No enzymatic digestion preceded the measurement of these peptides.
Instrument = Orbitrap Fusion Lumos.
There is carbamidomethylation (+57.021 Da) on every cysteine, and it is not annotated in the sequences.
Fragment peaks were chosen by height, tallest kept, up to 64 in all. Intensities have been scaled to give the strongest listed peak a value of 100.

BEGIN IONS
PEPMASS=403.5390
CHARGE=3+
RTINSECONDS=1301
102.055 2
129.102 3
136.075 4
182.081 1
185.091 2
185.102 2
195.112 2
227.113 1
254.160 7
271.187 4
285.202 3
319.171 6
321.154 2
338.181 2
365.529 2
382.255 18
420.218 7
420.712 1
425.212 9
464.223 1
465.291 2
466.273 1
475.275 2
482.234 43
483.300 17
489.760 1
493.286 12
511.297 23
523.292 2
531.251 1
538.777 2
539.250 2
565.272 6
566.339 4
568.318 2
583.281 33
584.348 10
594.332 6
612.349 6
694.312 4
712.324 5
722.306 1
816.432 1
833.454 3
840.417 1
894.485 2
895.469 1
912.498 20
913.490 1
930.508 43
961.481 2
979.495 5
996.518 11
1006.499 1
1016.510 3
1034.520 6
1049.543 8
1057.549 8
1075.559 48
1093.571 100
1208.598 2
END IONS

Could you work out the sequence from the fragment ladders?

The precursor appears at m/z 403.5390 with charge 3+; its neutral mass is 1207.595 Da.

Beginning at water plus a proton (19.018), read the y ions from the C-terminus:
y1 182.081: +163.063 = Y
y2 338.181: +156.100 = R
y3 425.212: +87.031 = S
y4 482.234: +57.022 = G
y5 583.281: +101.047 = T
y6 712.324: +129.043 = E
y7 840.417: +128.093 = K
y8 996.518: +156.101 = R
y9 1093.571: +97.053 = P
The last y ion falls 115.03 short of MH+, which corresponds to D

Match: DPRKETGSRY, calculated mass 1207.595 Da.

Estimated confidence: very strong
Assigned peaks:
102.055,immonium E
136.075,immonium Y
182.081,y1
185.091,a2
254.160,internal-PR
285.202,internal-RK
321.154,y2-17
338.181,y2
382.255,internal-PRK
420.712,y7^2
425.212,y3
464.223,y4-18
482.234,y4
489.760,y8-18^2
511.297,internal-PRKE
538.777,y9-17^2
565.272,y5-18
583.281,y5
694.312,y6-18
712.324,y6
840.417,y7
979.495,y8-17
996.518,y8
1075.559,y9-18
1093.571,y9
1208.598,p